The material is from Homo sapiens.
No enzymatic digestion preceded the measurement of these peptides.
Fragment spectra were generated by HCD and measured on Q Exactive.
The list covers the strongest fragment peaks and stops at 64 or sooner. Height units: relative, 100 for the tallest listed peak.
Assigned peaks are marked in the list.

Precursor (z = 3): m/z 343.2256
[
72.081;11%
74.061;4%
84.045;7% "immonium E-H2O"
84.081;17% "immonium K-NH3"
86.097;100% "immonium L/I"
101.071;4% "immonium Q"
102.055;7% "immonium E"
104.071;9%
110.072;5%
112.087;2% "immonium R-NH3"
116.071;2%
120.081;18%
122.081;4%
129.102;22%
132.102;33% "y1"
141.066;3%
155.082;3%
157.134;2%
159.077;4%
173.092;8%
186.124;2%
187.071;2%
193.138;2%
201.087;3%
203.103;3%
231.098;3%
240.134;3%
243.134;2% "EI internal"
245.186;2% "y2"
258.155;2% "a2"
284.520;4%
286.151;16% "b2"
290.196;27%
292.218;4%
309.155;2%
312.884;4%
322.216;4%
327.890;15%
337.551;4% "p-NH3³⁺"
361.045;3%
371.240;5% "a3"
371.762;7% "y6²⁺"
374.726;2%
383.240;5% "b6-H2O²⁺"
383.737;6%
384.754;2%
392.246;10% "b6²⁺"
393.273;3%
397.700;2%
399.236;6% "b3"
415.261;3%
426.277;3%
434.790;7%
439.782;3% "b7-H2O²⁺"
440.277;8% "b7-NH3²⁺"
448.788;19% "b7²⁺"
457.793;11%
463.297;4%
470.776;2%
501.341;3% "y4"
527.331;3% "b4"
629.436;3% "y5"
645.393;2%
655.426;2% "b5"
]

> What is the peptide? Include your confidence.
1. REIKKQLL: high, 99%

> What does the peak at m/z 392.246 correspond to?
Assignment for m/z 392.246: b6²⁺, i.e. the first 6 residues (REIKKQ), charge 2+.

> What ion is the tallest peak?
m/z 86.097 is assigned as immonium L/I, that is, the immonium ion of leucine or isoleucine.

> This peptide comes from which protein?
Cell division cycle protein 23 homolog (CDC23, Q9UJX2), residues 30 to 37.